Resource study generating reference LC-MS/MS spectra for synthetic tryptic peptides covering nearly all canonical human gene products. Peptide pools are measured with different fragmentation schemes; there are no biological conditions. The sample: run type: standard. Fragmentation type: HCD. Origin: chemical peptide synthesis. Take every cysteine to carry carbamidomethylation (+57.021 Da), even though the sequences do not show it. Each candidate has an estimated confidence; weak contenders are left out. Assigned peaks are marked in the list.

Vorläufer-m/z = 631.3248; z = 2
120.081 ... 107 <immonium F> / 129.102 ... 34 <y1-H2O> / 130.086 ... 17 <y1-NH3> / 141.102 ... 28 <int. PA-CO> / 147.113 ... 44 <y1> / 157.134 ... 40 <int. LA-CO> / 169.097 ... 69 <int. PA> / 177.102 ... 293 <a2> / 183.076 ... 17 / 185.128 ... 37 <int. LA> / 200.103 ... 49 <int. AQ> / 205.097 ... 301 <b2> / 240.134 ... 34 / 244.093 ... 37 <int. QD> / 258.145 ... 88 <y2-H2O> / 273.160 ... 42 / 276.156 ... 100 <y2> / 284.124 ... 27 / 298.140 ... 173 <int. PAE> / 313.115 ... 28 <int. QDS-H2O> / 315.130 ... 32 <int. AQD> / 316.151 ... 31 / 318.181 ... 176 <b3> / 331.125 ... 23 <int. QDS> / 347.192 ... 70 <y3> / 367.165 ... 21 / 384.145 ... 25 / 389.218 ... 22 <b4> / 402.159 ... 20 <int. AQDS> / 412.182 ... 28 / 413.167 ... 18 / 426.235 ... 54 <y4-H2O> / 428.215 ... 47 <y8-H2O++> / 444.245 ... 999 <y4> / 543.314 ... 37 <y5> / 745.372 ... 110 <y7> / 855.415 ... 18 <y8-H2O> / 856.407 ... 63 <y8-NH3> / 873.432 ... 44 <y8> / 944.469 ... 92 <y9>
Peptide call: GFLAQDSVPAEK
Estimated confidence: very high, 99%
Other possibilities: none found
Chemical formula: C56H88N14O19
Precursor mass error: +0.0 ppm
Bond coverage: 9 of 11